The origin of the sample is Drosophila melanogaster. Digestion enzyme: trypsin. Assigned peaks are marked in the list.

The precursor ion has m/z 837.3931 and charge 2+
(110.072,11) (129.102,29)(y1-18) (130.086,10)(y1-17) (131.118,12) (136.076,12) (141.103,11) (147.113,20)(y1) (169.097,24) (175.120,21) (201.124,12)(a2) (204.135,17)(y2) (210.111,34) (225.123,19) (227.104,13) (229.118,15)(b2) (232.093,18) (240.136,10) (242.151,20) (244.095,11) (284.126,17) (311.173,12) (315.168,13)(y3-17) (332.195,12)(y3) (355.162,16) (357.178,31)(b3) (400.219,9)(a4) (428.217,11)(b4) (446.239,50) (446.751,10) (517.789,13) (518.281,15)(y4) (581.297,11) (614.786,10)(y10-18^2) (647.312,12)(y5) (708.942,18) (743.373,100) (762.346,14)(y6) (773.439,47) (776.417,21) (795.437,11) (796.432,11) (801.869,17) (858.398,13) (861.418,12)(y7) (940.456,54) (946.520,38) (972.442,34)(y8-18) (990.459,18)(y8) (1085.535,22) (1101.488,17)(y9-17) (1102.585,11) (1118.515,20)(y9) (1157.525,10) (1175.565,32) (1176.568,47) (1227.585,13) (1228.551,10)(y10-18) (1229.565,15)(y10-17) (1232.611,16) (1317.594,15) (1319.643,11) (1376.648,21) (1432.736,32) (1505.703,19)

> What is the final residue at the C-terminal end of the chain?
Lysine, i.e. K.

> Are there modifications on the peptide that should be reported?
No modifications to list.

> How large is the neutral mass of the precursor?
In daltons, 1672.772, from (m/z − 1.00728) × 2.

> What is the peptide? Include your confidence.
LDQAQQEVDEWQGK
Probability: 99%